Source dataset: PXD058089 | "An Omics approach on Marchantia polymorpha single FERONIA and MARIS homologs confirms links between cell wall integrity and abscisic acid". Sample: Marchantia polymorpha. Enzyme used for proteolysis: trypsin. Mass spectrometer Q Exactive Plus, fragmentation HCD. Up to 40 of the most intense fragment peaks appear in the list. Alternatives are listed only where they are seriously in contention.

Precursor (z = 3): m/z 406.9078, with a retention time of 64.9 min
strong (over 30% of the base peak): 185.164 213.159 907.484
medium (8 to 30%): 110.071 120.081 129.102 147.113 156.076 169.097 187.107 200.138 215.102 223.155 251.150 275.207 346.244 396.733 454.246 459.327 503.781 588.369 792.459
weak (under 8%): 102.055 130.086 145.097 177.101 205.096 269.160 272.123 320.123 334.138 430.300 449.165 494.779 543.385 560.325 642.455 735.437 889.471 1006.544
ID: VLVDGFEIAKK (confidence 99%)
Mods: none | Theoretical neutral mass: 1217.7020 Da | Error: -0.3 ppm | Share of listed intensity explained: 81% | Protein match: T-complex protein 1 subunit zeta (AXG93_777s1070, A0A176VNV5) | Protein's organism: Marchantia polymorpha | Measured neutral mass: 1217.702 Da | Order not shown by the fragments: none
Assignments: 102.055 is immonium E, 120.081 is immonium F, 129.102 is y1-H2O, 130.086 is y1-NH3, 147.113 is y1, 177.101 is int. GF-CO, 185.164 is a2, 187.107 is int. VD-CO, 200.138 is int. AK, 205.096 is int. GF, 213.159 is b2, 215.102 is int. VD, 272.123 is int. VDG, 275.207 is y2, 320.123 is int. DGF, 334.138 is int. GFE, 346.244 is y3, 396.733 is y7++, 449.165 is int. DGFE, 454.246 is y8++, 459.327 is y4, 494.779 is y9-H2O++, 503.781 is y9++, 560.325 is y10++, 588.369 is y5, 735.437 is y6, 792.459 is y7, 889.471 is y8-H2O, 907.484 is y8, 1006.544 is y9